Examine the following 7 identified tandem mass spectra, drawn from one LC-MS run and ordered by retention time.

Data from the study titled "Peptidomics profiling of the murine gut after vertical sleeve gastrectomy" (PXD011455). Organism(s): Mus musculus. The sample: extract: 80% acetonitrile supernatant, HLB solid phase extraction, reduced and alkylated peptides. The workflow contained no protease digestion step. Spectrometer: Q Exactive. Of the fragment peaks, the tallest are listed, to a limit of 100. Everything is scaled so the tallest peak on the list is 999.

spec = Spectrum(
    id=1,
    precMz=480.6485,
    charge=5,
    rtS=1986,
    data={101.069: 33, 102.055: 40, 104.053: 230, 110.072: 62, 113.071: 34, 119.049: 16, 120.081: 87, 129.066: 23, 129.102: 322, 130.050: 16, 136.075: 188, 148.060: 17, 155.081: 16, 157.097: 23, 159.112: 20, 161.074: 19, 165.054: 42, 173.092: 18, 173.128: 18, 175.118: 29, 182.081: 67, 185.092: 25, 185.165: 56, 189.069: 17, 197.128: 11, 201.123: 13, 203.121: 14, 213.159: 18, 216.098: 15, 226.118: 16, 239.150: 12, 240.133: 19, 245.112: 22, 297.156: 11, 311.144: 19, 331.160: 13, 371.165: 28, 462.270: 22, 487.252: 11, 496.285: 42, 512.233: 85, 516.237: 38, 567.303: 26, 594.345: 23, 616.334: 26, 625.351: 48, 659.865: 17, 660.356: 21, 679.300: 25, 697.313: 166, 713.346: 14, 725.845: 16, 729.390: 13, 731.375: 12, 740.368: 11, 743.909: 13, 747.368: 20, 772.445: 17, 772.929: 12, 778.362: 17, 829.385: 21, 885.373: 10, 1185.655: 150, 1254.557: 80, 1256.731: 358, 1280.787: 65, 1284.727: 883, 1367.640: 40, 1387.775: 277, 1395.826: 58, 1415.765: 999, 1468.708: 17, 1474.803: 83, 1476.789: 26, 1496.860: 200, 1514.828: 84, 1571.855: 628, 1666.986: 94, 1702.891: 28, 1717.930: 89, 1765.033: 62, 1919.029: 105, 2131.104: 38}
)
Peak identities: 182.081 is y1 +Y, 512.233 is y4 +KDS, 697.313 is y6 +GQ, 885.373 is y8 +GM, 185.092 is b2 +PS, 1185.655 is b11, 1284.727 is b12 +V, 1415.765 is b13 +M, 1514.828 is b14 +V, 1571.855 is b15 +G, 1702.891 is b16 +M, 2131.104 is b20, 679.300 is y6-H2O, 157.097 is a2, 1256.731 is a12, 1387.775 is a13, 161.074 is internal GM-CO, 173.128 is internal SI-CO, 185.165 is internal IV-CO, 189.069 is internal GM, 201.123 is internal SI, 213.159 is internal IV, 331.160 is internal KDS, 104.053 is immonium M, 110.072 is immonium H, 136.075 is immonium Y
Top candidate: PSIVGRPRHQGVMVGMGQKDSY
Reliability: highly likely, 90%

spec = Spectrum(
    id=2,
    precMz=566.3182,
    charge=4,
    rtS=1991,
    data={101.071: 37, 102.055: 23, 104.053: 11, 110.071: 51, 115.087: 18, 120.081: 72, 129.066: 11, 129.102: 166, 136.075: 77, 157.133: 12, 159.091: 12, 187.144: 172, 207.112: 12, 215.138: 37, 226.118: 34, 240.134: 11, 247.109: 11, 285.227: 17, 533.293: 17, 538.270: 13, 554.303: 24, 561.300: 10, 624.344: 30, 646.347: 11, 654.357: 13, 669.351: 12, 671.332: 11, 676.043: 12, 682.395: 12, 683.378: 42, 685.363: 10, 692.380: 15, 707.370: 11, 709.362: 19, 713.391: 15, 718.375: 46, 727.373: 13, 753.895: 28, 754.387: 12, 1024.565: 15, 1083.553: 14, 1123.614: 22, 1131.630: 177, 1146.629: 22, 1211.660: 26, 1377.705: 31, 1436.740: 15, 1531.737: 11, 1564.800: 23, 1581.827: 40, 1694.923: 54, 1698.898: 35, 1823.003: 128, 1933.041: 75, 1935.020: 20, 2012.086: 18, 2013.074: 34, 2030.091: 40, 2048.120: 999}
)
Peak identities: 554.303 is y4, 682.395 is y5 +K, 1083.553 is y9, 1211.660 is y10 +K, 1581.827 is y13 +QEL, 1694.923 is y14 +I, 1823.003 is y15 +K, 2048.120 is y17 +PQ, 1024.565 is y17++, 683.378 is y17+++, 215.138 is b2 +TL, 654.357 is y11-NH3++, 1436.740 is y12-NH3, 1564.800 is y13-NH3, 1933.041 is y16-H2O, 2030.091 is y17-H2O, 187.144 is a2, 1131.630 is parent++, 226.118 is internal PQ, 101.071 is immonium Q, 102.055 is immonium E, 110.071 is immonium H
Top candidate: TLPQKIQELKASQDKHREL
Reliability: highly likely, 85%

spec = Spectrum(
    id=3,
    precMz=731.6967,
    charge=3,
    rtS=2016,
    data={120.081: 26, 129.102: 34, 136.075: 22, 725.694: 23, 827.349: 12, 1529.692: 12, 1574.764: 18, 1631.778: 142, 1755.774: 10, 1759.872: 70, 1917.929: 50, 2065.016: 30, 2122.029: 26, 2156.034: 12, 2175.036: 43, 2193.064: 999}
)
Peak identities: 1574.764 is y14, 1631.778 is y15 +G, 1759.872 is y16 +K, 1917.929 is y18 +GT, 2065.016 is y19 +F, 2122.029 is y20 +G, 725.694 is parent-H2O+++, 2193.064 is parent, 120.081 is immonium F, 136.075 is immonium Y
Top candidate: AGFGTKGSSSSMTSRVYQVSR
Reliability: highly likely, 90%

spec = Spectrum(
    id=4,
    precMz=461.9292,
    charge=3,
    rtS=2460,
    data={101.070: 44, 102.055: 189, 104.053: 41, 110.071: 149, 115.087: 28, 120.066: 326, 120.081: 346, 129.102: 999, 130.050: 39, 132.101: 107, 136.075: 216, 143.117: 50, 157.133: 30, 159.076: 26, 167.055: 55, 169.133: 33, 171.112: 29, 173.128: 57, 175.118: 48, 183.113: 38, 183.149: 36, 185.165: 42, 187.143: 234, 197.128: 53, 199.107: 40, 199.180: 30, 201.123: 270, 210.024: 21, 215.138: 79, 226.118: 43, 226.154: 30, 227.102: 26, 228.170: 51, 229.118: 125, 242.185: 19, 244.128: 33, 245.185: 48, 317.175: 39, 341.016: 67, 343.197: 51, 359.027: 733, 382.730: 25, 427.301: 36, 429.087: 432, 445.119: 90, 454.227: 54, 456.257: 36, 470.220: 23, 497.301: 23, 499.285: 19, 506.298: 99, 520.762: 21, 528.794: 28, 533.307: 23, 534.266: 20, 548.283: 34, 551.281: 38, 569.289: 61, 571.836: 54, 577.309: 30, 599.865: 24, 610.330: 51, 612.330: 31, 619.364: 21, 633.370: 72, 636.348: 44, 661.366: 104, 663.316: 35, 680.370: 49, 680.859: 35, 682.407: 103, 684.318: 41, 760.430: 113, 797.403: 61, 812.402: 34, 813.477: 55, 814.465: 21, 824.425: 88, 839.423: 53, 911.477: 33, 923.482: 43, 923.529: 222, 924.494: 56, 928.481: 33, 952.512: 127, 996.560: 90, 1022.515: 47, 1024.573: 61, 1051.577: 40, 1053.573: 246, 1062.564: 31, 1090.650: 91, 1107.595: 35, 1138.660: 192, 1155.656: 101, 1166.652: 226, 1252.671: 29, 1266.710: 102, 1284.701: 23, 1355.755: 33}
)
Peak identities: 132.101 is y1 +L, 245.185 is y2 +I, 813.477 is y7, 528.794 is y9++ +KD, 1155.656 is y10 +V, 1284.701 is y11 +E, 229.118 is b2 +VE, 797.403 is b7, 520.762 is b9++ +DK, 1252.671 is b11 +VI, 911.477 is y8-NH3, 1022.515 is b9-H2O, 201.123 is a2, 456.257 is parent-NH3+++, 102.055 is immonium E
Top candidate: VEVKDPEDKVIL
Reliability: highly likely, 90%

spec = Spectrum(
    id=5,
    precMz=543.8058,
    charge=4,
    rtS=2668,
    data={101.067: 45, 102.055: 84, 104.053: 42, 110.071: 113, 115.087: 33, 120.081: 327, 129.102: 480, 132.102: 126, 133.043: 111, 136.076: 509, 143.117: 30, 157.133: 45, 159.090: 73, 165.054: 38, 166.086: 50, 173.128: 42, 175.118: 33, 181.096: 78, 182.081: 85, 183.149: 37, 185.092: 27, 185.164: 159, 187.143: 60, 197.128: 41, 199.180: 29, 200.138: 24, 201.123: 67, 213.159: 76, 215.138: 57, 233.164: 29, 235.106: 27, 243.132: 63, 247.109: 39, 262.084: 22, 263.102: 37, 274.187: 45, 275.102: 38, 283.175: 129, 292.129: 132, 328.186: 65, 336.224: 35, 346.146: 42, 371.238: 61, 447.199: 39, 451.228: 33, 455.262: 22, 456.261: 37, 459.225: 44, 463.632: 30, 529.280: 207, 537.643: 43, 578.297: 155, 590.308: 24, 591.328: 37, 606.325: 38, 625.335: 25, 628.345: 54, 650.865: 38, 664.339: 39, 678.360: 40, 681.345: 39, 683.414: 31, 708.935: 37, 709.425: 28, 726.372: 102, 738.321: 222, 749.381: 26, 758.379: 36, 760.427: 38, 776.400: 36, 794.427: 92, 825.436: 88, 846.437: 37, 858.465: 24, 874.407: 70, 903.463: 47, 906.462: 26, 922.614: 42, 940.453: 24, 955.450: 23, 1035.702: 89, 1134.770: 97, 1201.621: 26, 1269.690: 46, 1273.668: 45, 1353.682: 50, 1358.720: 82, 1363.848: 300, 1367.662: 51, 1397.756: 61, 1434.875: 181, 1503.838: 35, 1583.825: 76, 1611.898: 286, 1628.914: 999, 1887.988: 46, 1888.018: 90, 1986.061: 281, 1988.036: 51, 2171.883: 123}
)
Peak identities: 132.102 is y1 +L, 292.129 is y2 +C[Carbamidomethyl], 578.297 is y5 +GKT, 738.321 is y6 +C[Carbamidomethyl], 185.092 is b2 +[Acetyl]-AA, 922.614 is b8, 1035.702 is b9 +I, 1134.770 is b10 +V, 1363.848 is b13 +GDG, 1434.875 is b14 +A, 283.175 is b5-NH3++, 708.935 is b14-H2O++, 709.425 is b14-NH3++, 133.043 is immonium C(cam)
Top candidate: [Acetyl]-AAIRKKLVIVGDGAC[Carbamidomethyl]GKTC[Carbamidomethyl]L
Reliability: highly likely, 90%

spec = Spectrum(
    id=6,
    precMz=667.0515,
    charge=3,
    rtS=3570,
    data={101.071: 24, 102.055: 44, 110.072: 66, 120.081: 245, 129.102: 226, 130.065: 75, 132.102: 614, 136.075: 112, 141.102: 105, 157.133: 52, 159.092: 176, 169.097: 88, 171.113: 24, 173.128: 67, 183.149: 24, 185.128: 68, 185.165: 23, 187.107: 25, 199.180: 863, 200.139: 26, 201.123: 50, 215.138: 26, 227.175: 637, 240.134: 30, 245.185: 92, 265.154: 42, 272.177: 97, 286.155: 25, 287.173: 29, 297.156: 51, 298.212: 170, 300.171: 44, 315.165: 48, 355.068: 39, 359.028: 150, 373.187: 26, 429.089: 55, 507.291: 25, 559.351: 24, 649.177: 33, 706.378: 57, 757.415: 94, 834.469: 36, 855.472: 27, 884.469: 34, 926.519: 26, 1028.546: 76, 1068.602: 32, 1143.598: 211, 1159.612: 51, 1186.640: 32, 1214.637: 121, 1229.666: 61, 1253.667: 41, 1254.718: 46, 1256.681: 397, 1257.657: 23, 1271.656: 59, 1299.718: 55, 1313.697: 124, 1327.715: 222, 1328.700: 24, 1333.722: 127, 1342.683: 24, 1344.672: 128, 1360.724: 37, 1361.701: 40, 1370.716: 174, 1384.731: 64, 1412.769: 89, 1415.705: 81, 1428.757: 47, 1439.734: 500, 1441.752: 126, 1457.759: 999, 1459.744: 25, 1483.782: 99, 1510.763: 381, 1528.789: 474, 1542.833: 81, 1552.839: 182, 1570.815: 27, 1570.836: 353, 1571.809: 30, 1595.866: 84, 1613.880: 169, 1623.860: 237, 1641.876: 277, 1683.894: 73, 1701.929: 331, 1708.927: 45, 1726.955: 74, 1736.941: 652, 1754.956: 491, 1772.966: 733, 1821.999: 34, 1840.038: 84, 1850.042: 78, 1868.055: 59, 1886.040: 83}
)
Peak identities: 132.102 is y1 +L, 245.185 is y2 +I, 1701.929 is y15, 1772.966 is y16 +A, 1886.040 is y17 +I, 227.175 is b2 +II, 298.212 is b3 +A, 1254.718 is b11, 834.469 is b15++, 1754.956 is b16 +S, 1868.055 is b17 +I, 1736.941 is b16-H2O, 1850.042 is b17-H2O, 199.180 is a2, 1726.955 is a16, 1840.038 is a17, 315.165 is internal IGGS, 373.187 is internal SVW, 102.055 is immonium E, 136.075 is immonium Y, 159.092 is immonium W
Top candidate: IIAPPERKYSVWIGGSIL
Reliability: almost certain, 99%

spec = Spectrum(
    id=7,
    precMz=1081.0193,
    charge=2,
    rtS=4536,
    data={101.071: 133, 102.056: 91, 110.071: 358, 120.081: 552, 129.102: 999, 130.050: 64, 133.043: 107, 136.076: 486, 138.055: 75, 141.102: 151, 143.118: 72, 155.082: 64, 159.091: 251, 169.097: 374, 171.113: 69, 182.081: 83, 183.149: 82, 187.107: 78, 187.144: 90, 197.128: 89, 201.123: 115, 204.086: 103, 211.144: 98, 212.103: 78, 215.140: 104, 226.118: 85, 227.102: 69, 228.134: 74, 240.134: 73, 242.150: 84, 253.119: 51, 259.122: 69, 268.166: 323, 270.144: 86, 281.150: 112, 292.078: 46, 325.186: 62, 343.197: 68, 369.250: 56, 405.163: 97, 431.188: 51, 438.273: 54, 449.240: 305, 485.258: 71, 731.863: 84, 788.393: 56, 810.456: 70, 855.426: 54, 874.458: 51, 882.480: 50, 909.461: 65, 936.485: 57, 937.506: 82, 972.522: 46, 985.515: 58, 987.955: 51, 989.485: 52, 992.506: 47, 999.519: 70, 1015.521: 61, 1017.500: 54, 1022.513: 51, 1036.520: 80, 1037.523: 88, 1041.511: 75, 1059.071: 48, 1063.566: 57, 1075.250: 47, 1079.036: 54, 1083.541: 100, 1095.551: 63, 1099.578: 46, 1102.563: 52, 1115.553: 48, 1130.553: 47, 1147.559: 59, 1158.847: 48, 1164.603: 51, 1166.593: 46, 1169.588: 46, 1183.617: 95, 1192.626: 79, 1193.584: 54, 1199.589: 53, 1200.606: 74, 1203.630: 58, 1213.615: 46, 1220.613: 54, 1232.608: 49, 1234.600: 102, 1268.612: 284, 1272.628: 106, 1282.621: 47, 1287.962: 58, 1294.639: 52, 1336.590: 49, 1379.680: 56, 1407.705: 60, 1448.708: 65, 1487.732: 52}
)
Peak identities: 182.081 is y1 +Y, 281.150 is y2 +V, 449.240 is y4 +PA, 215.140 is b2 +TL, 343.197 is b4 +AG, 972.522 is b10, 197.128 is b2-H2O, 268.166 is b3-H2O, 325.186 is b4-H2O, 438.273 is b5-H2O, 810.456 is b8-H2O, 187.144 is a2, 242.150 is internal LAG, 270.144 is internal TPA, 120.081 is immonium F, 133.043 is immonium C(cam), 136.076 is immonium Y, 159.091 is immonium W
Top candidate: TLAGIVSWGSGFC[Carbamidomethyl]STSTPAVY
Reliability: highly likely, 90%